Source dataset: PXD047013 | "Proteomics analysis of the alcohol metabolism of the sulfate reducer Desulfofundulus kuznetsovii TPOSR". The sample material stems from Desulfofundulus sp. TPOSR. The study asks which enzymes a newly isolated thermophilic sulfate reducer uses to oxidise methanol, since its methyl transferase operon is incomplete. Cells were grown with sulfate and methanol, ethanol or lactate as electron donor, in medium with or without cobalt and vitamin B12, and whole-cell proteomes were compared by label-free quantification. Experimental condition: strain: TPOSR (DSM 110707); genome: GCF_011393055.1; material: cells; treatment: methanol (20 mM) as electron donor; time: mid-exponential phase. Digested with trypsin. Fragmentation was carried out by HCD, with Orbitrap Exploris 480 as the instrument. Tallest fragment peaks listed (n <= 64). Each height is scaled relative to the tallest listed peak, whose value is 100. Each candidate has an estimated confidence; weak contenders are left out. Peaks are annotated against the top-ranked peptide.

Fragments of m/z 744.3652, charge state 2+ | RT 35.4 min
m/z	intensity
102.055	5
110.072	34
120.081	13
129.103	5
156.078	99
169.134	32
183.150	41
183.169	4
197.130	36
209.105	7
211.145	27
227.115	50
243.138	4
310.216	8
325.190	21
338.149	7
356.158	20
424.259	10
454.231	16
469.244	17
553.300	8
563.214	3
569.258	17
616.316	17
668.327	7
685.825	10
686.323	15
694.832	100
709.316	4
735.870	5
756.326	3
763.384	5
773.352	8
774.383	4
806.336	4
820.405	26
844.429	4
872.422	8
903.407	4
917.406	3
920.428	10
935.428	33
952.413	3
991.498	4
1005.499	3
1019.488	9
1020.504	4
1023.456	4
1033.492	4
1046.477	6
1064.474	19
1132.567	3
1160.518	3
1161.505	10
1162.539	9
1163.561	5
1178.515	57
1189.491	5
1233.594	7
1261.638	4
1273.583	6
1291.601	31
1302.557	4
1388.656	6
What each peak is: 156.078 [y_1 +H], 227.115 [y_2 +A], 356.158 [y_3 +E], 469.244 [y_4 +L], 616.316 [y_5 +F], 763.384 [y_6 +F], 820.405 [y_7 +G], 935.428 [y_8 +D], 1064.474 [y_9 +E], 1178.515 [y_10 +N], 1291.601 [y_11 +L], 1388.656 [y_12 +P], 694.832 [y_12 2+], 197.130 [b_2 +VP], 310.216 [b_3 +L], 424.259 [b_4 +N], 553.300 [b_5 +E], 668.327 [b_6 +D], 872.422 [b_8 +GF], 1019.488 [b_9 +F], 1132.567 [b_10 +L], 209.105 [y_2-H2O], 338.149 [y_3-H2O], 1160.518 [y_10-H2O], 1273.583 [y_11-H2O], 685.825 [y_12-H2O 2+], 686.323 [y_12-NH3 2+], 169.134 [a_2], 844.429 [a_8], 991.498 [a_9], 183.150 [internal PL-CO], 211.145 [internal PL], 325.190 [internal PLN], 454.231 [internal PLNE], 569.258 [internal PLNED], 102.055 [immonium E], 110.072 [immonium H], 120.081 [immonium F]
Potential peptides:
* VPLNEDGFFLEAH (almost certain, 99%)
Modifications: none | Chemical formula: C69H98N16O21 | Calculated monoisotopic mass: 1486.7092 Da | Mass error: +4.4 ppm | Matched intensity: 86% | Bond coverage: 12 of 12 | Termini: one end was not made by the enzyme